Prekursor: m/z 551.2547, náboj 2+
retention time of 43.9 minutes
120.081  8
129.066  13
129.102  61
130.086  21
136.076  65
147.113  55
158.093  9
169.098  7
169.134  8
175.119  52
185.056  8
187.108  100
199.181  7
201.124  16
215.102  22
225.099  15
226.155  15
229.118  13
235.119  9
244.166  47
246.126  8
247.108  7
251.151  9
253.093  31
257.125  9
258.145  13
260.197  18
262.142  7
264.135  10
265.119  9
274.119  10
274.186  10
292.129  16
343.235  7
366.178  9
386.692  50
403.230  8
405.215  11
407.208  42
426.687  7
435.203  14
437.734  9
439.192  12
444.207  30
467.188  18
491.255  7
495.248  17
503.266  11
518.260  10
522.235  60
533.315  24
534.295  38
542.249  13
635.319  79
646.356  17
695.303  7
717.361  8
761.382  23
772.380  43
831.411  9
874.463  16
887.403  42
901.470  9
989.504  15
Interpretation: DVN(deam)HLDTMR - 0.99
Mods: deamidation on N3; Elemental formula: C44H72N14O17S; Monoisotopic mass: 1100.4921 Da; Precursor mass error: +2.5 ppm; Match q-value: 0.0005; Precursor neutral mass: 1100.495 Da; Order taken from the database: D1-V2, T7-M8
Annotated peaks: 158.093 y1-17 | 175.119 y1 | 187.108 a2 | 201.124 int(LD-28) | 215.102 b2 | 225.099 int(N(deam)H-28) | 229.118 int(LD) | 251.151 int(HL) | 253.093 int(N(deam)H) | 366.178 int(N(deam)HL) | 386.692 y6(2+) | 407.208 y3 | 435.203 y7-18(2+) | 439.192 a4 | 444.207 y7(2+) | 467.188 b4 | 522.235 y4 | 542.249 parent-18(2+) | 635.319 y5 | 695.303 b6 | 772.380 y6 | 887.403 y7

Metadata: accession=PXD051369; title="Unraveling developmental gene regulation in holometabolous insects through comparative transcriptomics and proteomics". Species: Bombyx mori. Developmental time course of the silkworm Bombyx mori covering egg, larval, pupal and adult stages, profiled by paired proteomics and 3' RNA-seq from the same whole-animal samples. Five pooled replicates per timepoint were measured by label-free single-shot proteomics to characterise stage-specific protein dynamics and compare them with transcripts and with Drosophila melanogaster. Proteins were cut into peptides with trypsin. Fragmentation by HCD; spectra measured on Orbitrap Exploris 480.